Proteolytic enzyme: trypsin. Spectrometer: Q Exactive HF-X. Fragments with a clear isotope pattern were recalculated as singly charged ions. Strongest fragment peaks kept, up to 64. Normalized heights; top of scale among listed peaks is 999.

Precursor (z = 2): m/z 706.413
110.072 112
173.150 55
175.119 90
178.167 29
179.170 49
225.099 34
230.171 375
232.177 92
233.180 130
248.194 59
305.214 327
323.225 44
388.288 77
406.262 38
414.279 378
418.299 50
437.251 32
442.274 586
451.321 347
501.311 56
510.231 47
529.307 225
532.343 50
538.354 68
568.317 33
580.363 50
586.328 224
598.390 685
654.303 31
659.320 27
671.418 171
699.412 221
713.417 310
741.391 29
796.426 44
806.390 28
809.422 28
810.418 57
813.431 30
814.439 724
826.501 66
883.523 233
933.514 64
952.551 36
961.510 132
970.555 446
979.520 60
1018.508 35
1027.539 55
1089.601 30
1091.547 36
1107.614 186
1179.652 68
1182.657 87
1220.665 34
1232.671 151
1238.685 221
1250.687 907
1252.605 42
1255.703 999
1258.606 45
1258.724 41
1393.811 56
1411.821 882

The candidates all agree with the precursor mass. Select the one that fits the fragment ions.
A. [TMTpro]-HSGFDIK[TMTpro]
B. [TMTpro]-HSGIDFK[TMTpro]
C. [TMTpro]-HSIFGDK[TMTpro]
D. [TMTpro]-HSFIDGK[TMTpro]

Answer: B, [TMTpro]-HSGIDFK[TMTpro]. Matched b and y ion counts: 8 for A, 12 for B, 6 for C and 6 for D.

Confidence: 99%
Peak assignments: 451.321 [y1], 598.390 [y2], 713.417 [y3], 826.501 [y4], 883.523 [y5], 970.555 [y6], 442.274 [b1], 529.307 [b2], 586.328 [b3], 699.412 [b4], 814.439 [b5], 961.510 [b6], 952.551 [y6-H2O], 568.317 [b3-H2O], 796.426 [b5-H2O], 414.279 [a1], 501.311 [a2], 671.418 [a4], 933.514 [a6], 1411.821 [prec], 110.072 [Imm-H], 305.214 [whole tag]